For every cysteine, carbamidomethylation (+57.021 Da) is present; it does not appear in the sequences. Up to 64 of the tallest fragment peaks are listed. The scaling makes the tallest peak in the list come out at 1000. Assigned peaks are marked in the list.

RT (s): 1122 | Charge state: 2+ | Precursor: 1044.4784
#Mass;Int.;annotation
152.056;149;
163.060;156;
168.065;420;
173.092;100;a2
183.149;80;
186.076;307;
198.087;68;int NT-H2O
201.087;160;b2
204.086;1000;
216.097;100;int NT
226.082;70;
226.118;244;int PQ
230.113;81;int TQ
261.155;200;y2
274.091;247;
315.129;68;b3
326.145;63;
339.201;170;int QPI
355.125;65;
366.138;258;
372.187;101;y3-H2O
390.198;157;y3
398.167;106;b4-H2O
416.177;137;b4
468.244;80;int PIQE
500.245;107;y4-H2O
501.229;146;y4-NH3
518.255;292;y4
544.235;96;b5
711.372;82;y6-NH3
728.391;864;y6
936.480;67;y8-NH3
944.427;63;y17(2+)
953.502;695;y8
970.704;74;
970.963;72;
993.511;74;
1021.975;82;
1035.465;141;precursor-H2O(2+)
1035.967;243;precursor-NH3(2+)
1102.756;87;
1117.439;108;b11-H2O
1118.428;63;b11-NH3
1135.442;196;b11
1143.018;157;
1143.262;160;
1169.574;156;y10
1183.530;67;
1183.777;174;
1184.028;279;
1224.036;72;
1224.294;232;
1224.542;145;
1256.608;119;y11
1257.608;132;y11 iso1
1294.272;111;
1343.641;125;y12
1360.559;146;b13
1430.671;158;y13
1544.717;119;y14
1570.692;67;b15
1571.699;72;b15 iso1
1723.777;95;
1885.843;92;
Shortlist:
  AENTQNSSSSEPQPIQENK | 0.99
Modified residues: none | Chemical formula: C83H134N26O37 | Intensity explained: 56% | Bonds covered: 13 of 18 | Measured neutral mass: 2086.942 Da | Order taken from the database: A1-E2, S10-E11, P12-Q13, P14-I15, N18-K19

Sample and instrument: The proteins had been digested by trypsin. Fragmented by HCD.